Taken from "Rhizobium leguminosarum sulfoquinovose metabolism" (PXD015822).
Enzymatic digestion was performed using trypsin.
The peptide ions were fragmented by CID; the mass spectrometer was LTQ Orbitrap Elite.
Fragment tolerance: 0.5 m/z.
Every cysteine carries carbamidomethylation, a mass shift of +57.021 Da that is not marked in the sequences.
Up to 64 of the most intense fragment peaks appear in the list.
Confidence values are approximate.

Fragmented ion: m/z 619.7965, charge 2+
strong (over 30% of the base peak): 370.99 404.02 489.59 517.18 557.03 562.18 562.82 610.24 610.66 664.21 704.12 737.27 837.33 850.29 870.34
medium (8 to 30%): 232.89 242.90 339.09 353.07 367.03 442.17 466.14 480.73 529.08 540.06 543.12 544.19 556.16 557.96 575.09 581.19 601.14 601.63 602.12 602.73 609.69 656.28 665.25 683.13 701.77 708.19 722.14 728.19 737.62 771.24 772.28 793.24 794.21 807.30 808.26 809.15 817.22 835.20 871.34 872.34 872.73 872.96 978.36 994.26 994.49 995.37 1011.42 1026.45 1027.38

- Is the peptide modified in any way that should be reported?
  No, nothing to report.

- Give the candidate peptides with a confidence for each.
  - EMQWFIDAAK - 99%

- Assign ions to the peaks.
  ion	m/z
y(6)	664.21
y(7)	850.29
y(4)	404.02
y(5)	517.18
b(4)-H2O	557.03
b(5)-H2O	704.12
b(3)-H2O	370.99
y(8)++	489.59
prec-H2O++	610.66
b(6)-H2O	817.22
y(8)	978.36
y(6) M+1	665.25
b(5)	722.14
a(6)	807.30
b(4)	575.09
a(2)	232.89
b(6)	835.20
b(4)-H2O M+1	557.96
b(2)-H2O	242.90

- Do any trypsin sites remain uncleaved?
  It has none.